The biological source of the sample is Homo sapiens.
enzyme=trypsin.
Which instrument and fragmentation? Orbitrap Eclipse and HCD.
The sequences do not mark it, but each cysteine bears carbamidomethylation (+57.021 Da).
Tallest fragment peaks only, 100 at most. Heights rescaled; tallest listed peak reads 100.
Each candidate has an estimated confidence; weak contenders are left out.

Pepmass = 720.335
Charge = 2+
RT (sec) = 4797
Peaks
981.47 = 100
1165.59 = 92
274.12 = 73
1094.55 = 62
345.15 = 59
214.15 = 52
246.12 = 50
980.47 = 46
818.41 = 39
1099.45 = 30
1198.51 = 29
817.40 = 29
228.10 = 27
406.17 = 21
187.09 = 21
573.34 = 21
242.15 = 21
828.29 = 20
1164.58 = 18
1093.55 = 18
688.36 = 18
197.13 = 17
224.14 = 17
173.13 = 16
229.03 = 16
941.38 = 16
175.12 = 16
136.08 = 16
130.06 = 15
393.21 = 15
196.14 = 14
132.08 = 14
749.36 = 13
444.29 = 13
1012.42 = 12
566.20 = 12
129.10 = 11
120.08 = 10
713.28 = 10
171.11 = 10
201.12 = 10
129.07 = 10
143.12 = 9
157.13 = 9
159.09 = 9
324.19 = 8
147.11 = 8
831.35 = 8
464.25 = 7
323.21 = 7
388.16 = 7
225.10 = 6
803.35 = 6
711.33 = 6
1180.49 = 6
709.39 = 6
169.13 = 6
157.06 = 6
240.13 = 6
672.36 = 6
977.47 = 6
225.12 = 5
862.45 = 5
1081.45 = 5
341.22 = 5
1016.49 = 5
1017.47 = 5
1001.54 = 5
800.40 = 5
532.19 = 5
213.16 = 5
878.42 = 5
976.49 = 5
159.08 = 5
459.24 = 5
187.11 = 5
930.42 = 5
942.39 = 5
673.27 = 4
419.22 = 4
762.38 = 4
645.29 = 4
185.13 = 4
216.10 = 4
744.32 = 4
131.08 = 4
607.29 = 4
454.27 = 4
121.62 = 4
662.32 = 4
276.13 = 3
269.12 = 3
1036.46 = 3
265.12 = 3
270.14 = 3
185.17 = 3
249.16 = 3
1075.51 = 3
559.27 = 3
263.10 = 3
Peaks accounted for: 214.15: a2 | 1099.45: y9 | 1198.51: y10 | 406.17: y3 | 242.15: b2 | 828.29: y6 | 224.14: b2-H2O | 941.38: y7 | 136.08: imm. Y | 1012.42: y8 | 566.20: y4 | 120.08: imm. F | 713.28: y5 | 324.19: b3-NH3 | 323.21: b3-H2O | 388.16: y3-H2O | 711.33: precursor-H2O²⁺ | 1180.49: y10-H2O | 709.39: b7-H2O | 225.12: b2-NH3 | 1081.45: y9-H2O | 341.22: b3 | 1016.49: b9-H2O | 1017.47: b9-NH3 | 532.19: internal FCHS | 269.12: y2
Best candidate: QIVSALDFCHSY (prob. 0.99)
Calculated mass: 1438.6551 Da; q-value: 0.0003; From protein: Serine/threonine-protein kinase BRSK1 (BRSK1, Q8TDC3); Protein's organism: Homo sapiens; Measured neutral mass: 1438.655 Da; Specificity: one end was not made by the enzyme; Residues the ladder does not order: Q1-I2, S11-Y12